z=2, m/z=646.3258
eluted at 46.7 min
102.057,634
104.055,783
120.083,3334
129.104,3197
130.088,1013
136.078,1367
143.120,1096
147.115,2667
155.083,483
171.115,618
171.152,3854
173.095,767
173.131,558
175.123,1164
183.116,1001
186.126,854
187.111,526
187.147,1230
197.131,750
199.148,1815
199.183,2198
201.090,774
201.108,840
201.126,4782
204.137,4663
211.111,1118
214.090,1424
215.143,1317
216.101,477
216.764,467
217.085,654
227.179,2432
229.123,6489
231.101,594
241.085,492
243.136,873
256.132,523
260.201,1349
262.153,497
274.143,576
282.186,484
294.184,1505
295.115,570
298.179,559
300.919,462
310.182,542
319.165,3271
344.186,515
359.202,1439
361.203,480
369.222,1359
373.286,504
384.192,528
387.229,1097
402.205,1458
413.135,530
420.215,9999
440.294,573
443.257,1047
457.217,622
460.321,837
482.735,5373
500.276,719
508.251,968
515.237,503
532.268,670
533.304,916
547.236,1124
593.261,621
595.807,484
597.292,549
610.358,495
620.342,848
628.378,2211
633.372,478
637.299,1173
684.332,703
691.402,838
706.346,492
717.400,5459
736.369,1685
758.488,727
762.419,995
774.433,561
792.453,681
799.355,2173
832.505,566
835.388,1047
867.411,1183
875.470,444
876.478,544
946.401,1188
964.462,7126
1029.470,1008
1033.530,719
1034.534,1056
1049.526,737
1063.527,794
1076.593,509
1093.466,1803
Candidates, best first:
#1 EVVPMVETMEK | 99%
Modified residues: none
Molecular formula: C55H94N12O19S2
Calculated monoisotopic mass: 1290.6200 Da
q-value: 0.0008
From protein: Ribonuclease R (rnr, A0A1D2JW07)
Protein positions: 394-404
Residues the ladder does not order: E1-V2, T8-E10
Labelled peaks: 102.057 a1; 104.055 imm. M; 129.104 y1-H2O; 130.088 y1-NH3; 147.115 y1; 201.126 a2; 211.111 b2-H2O; 229.123 b2; 310.182 b3-H2O; 457.217 int. PMVE; 482.735 y8 2+; 508.251 y4; 532.268 y9 2+; 637.299 y5; 736.369 y6; 867.411 y7; 964.462 y8; 1063.527 y9

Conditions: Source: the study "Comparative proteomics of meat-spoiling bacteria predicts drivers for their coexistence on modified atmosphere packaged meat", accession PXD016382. Sample details: material: bacterial cells; medium: meat simulation medium; time: exponential growth phase. Digestion enzyme: trypsin. The instrument in this experiment was Q Exactive HF-X; ions were fragmented by HCD.